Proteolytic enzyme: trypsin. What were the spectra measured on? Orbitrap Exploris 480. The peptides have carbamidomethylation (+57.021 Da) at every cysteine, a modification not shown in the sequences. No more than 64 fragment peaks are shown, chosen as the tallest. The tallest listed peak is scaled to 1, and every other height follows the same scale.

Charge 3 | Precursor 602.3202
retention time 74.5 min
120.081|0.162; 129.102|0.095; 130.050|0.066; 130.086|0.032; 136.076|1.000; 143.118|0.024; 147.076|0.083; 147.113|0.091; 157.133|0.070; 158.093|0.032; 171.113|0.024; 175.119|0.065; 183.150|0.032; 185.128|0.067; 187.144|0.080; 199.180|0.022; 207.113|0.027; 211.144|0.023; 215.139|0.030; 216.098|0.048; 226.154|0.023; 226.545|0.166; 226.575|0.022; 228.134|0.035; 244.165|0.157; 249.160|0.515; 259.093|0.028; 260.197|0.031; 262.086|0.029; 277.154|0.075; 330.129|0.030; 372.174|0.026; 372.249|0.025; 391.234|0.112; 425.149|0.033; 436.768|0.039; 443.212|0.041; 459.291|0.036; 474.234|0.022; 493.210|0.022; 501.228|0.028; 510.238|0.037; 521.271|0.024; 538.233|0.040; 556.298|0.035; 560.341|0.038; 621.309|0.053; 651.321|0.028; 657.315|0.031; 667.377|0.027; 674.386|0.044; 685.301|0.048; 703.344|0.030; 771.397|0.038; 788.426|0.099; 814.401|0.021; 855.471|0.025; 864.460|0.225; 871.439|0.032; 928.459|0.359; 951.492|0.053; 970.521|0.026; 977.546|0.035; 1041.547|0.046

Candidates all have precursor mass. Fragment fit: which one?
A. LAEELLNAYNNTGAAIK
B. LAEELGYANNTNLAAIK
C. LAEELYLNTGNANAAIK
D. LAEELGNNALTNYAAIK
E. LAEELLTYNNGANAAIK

Answer: A (LAEELLNAYNNTGAAIK).

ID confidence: near certain, 99%
Fragment assignments: 136.076: imm(Y); 788.426: y8+; 129.102: y1-H2O+; 147.113: y1+; 157.133: a2+; 185.128: b2+; 951.492: y9+; 674.386: y7+; 443.212: b4+; 560.341: y6+; 771.397: y8-NH3+; 459.291: y5+; 556.298: b5+; 130.086: y1-NH3+; 260.197: y2+; 330.129: AEE internal; 372.174: EEL internal
Looks chimeric with: YLGGM[Oxidation]YIFPK (2+), giving 244.165: y2+; 277.154: b2+; 391.234: y3+; 538.233: b5+; 667.377: y5+; 871.439: y7+; 928.459: y8+; 1041.547: y9+